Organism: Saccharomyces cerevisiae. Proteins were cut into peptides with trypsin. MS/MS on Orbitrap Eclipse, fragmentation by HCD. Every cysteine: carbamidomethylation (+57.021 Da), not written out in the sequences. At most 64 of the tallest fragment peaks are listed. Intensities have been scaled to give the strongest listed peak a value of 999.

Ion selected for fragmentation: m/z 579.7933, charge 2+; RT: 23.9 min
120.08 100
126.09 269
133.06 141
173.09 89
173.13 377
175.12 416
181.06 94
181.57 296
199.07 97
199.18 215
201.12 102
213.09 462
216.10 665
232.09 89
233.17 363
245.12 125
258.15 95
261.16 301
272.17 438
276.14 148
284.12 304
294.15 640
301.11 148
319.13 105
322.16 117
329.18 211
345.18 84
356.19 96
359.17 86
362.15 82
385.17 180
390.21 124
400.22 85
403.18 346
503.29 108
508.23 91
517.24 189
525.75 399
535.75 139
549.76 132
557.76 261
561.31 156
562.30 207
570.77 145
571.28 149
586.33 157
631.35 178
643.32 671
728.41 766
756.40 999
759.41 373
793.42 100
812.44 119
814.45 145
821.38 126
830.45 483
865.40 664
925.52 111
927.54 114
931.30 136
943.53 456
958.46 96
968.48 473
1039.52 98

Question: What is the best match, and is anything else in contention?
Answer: RSDK(ac)NLPDAT
Posterior probability: 99%

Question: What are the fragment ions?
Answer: [(126.09, "imm(K(ac)-NH3)"), (173.09, "y_2-H2O"), (284.12, "internal-PDA"), (322.16, "b_5++"), (359.17, "b_3"), (385.17, "y_4-H2O"), (403.18, "y_4"), (571.28, "p-NH3++"), (643.32, "b_5"), (728.41, "a_6"), (756.40, "b_6"), (968.48, "b_8"), (1039.52, "b_9")]

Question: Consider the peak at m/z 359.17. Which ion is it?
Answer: The ion b_3 gives the peak at m/z 359.17; it corresponds to the first 3 residues (RSD), charge 1+.

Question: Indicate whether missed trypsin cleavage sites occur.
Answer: No cut occurred after R1, so the count is 1.

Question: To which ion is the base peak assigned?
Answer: The signal at m/z 756.40 corresponds to b_6, namely the first 6 residues (RSDKNL), charge 1+.

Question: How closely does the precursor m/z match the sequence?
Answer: Calculated m/z: 579.7911; error: +3.8 ppm.